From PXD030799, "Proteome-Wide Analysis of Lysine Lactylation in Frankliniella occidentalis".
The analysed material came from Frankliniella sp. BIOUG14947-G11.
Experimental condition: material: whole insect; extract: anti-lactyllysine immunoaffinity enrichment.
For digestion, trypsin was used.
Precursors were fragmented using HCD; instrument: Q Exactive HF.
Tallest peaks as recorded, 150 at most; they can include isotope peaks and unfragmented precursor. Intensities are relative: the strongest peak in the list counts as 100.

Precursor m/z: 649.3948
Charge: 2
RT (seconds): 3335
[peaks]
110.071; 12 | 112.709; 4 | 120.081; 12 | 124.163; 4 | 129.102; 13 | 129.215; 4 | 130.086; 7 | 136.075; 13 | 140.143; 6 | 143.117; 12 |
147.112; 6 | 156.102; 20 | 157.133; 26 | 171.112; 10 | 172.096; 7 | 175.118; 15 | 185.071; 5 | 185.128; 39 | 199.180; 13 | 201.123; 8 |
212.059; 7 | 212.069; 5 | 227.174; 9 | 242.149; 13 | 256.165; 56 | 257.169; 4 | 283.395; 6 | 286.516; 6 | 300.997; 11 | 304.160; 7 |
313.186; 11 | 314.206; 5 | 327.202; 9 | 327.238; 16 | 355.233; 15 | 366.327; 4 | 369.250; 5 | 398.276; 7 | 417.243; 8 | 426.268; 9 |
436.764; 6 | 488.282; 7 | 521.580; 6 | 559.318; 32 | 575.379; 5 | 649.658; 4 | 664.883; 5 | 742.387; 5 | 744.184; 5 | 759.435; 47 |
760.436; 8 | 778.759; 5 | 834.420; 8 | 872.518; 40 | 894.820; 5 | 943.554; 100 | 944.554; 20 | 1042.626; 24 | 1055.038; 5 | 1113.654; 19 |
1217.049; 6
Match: LAAVAIK[Lactyl]AALER
How sure: 0.90
Other candidates: n/a
Modified residues: lactylation on K7; Share of listed intensity explained: 68%; Observed mass: 1296.775 Da; Order not shown by the fragments: L1-A2
Annotated peaks: internal AV-CO at 143.117, a2 at 157.133, internal AV at 171.112, y1 at 175.118, b2 at 185.128, internal AAV at 242.149, b3 at 256.165, b3+i at 257.169, y2 at 304.160, internal AAVA at 313.186, internal IK[Lactyl] at 314.206, a4 at 327.238, b4 at 355.233, a5 at 398.276, y3 at 417.243, b5 at 426.268, y7²⁺ at 436.764, y4 at 488.282, y5 at 559.318, y6 at 759.435, y6+i at 760.436, y7 at 872.518, y8 at 943.554, y8+i at 944.554, y9 at 1042.626, y10 at 1113.654